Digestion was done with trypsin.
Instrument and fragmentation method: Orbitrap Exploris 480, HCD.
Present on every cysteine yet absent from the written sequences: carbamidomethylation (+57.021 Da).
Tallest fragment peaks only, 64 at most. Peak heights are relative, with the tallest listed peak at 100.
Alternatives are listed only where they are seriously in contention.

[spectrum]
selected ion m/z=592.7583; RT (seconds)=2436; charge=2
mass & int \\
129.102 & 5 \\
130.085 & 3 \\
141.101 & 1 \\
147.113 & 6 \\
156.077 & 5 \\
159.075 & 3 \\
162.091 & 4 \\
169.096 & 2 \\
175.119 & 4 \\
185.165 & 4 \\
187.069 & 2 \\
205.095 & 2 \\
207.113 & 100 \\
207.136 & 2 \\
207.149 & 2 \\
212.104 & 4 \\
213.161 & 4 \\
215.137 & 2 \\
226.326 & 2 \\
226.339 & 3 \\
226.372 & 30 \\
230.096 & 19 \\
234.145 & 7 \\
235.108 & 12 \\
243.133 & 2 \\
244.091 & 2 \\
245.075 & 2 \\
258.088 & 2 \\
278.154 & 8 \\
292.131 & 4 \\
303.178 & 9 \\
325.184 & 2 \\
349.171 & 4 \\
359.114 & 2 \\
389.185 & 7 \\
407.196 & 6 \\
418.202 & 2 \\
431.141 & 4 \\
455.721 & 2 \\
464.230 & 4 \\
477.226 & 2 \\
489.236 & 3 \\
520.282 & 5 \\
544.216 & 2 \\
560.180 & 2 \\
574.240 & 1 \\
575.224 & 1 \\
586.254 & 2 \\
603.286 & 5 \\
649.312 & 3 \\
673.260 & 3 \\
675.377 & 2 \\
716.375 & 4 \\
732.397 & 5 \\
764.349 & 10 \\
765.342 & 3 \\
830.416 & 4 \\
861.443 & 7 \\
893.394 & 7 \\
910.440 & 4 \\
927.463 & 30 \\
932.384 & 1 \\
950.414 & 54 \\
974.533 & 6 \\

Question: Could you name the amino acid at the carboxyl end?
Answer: Lysine (K).

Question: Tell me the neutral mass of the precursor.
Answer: Evaluating 2 × (m/z − 1.00728) gives 1183.502 Da.

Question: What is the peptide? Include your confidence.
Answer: SFGEDEIEMK (confidence 99%)

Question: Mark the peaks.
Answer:
129.10: y1-H2O
130.09: y1-NH3
147.11: y1
207.11: a2
215.14: internal-EI-CO
235.11: b2
243.13: internal-EI
245.08: internal-ED
278.15: y2
292.13: b3
389.19: y3-H2O
407.20: y3
431.14: internal-GEDE
520.28: y4
764.35: y6
893.39: y7
950.41: y8